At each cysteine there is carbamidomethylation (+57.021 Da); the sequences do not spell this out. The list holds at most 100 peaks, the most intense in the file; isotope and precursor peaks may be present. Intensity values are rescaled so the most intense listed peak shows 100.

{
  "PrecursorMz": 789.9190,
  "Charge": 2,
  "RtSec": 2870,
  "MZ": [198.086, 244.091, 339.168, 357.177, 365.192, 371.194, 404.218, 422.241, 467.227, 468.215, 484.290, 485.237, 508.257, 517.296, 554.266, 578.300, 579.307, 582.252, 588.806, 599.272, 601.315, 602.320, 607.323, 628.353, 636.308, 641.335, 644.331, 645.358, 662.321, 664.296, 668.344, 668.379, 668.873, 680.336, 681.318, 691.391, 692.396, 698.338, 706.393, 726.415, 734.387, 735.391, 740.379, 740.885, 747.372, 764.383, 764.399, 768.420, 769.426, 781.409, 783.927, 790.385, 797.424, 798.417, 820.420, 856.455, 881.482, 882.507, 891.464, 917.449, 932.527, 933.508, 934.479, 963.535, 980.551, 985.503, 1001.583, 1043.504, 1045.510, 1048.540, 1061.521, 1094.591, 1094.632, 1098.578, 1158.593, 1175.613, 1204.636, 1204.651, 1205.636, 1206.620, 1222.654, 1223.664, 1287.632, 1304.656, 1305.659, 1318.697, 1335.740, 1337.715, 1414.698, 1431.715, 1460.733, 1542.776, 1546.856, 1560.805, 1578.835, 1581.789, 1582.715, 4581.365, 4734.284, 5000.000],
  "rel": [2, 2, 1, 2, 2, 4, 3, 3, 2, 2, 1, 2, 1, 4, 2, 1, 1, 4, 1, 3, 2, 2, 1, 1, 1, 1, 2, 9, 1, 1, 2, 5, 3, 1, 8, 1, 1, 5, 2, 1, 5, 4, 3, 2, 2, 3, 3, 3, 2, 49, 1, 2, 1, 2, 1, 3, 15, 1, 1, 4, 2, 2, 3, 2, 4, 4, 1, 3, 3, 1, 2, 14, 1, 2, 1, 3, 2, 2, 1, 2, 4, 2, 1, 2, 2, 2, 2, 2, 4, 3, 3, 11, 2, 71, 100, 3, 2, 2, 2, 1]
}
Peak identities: b2 (244.091), b3-H2O (339.168), b3 (357.177), int(VHQ) (365.192), int(QLE) (371.194), y3 (404.218), y4 (517.296), b11-NH3 2+ (644.331), y5 (645.358), y11 2+ (668.379), b6-H2O (680.336), b6-NH3 (681.318), b6 (698.338), y6-H2O (764.399), a7 (769.426), precursor-NH3 2+ (781.409), b7 (797.424), y7 (881.482), b8-NH3 (917.449), b8 (934.479), b9-NH3 (1045.510), b10-NH3 (1158.593), b10 (1175.613), y10-H2O (1204.636), y10-H2O 13C (1205.636), y10 (1222.654), y10 13C (1223.664), b11-NH3 (1287.632), b11 (1304.656), b11 13C (1305.659), y11-NH3 (1318.697), y11 (1335.740), b12-H2O (1414.698)
Possible peptides:
- QDLNNIVHQLEQK | 0.75
- none of these | 0.25
Observed mass: 1577.823 Da

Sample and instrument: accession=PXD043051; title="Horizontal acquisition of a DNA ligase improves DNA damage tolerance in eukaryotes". The sample originates from Adineta vaga. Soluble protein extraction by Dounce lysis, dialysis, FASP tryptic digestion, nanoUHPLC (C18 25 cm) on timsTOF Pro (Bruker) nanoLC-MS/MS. Conditions of this sample: material: whole animal soluble protein extract. The enzyme used for digestion was trypsin. Mass spectrometer used: timsTOF Pro.